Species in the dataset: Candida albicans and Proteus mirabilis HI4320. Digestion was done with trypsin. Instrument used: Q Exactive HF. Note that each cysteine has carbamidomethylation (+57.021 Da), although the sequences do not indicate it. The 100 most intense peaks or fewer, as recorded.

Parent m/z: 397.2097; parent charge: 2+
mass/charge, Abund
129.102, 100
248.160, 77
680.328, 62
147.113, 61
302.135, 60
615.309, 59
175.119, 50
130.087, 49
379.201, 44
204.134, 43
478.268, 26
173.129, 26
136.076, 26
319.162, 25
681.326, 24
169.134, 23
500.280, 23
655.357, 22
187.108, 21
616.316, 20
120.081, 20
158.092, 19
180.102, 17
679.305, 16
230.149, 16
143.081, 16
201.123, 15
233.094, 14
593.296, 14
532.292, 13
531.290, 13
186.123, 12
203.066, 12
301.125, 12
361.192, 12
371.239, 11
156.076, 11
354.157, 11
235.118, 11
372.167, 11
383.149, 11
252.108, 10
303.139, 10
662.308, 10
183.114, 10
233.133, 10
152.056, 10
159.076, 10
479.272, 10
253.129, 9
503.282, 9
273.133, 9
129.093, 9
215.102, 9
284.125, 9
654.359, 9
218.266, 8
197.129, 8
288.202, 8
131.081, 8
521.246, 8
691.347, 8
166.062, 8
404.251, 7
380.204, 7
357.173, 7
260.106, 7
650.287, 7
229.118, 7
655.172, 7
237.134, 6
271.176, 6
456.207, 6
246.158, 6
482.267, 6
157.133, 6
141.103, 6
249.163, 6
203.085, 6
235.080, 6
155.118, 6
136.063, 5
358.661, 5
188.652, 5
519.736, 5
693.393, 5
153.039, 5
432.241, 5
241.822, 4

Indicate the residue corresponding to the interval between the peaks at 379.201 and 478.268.
It works out to 99.067, which fits valine (V) (residue mass 99.068).

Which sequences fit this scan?
1. ISDVMTK (0.99)

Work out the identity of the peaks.
y1 at 147.113 | y2 at 248.160 | y3 at 379.201 | y4 at 478.268 | y5 at 593.296 | y6 at 680.328 | b2 at 201.123 | y1-H2O at 129.102 | y1-NH3 at 130.087 | y2-H2O at 230.149 | y3-H2O at 361.192 | b2-H2O at 183.114 | a2 at 173.129 | int. SDV-H2O at 284.125 | int. SDV at 302.135 | y2 isotope at 249.163 | int. SDV isotope at 303.139 | y3 isotope at 380.204 | y4 isotope at 479.272 | y6 isotope at 681.326

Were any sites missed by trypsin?
Missed sites: 0.